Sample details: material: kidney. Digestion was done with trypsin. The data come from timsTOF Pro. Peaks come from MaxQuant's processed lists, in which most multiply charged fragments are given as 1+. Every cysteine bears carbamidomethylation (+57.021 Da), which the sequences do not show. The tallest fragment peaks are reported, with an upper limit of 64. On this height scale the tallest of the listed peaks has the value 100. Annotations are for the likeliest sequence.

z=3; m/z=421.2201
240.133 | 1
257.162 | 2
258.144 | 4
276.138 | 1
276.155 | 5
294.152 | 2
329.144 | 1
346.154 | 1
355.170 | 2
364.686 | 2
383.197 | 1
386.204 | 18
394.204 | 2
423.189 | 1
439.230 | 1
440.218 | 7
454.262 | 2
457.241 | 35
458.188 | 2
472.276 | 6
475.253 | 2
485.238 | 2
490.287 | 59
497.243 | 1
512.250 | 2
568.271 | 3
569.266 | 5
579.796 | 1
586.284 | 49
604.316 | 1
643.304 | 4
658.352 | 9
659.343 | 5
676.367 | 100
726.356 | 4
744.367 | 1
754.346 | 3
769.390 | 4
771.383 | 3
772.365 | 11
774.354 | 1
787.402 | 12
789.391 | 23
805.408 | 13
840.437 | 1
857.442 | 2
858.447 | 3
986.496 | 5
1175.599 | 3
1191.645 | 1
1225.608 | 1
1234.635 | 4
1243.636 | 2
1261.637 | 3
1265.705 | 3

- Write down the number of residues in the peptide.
  9 residues.

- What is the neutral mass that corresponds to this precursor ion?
  Result 1260.638 Da; calc: (m/z − 1.00728) × 3.

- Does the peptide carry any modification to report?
  Yes, namely hydroxyisobutyrylation on K7.

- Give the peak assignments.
  - y2, 276.155
- y3, 490.287
- y4, 676.367
- y5, 805.408
- b2, 257.162
- b3, 386.204
- b4, 457.241
- b5, 586.284
- b6, 772.365
- b7, 986.496
- y2-H2O, 258.144
- y3-H2O, 472.276
- y4-H2O, 658.352
- y4-NH3, 659.343
- y5-H2O, 787.402
- y5-H2O 2+, 394.204
- b2-NH3, 240.133
- b4-H2O, 439.230
- b4-NH3, 440.218
- b5-H2O, 568.271
- b6-H2O, 754.346
- b7-NH3 2+, 485.238
- a6, 744.367
- p, 1261.637
- internal-QEA, 329.144
- internal-QEAE, 458.188

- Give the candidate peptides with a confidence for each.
  1. KQEAEWK(+86.04)EK, highly likely, 90%

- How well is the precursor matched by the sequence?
  Error in ppm: +2.7 (calculated m/z 421.2189).

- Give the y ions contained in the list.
  y2, y3, y4 and y5.

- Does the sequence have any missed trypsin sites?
  Missed after K1; count 1.

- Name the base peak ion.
  What appears at m/z 676.367 is y4, namely the last 4 residues (WKEK), charge 1+.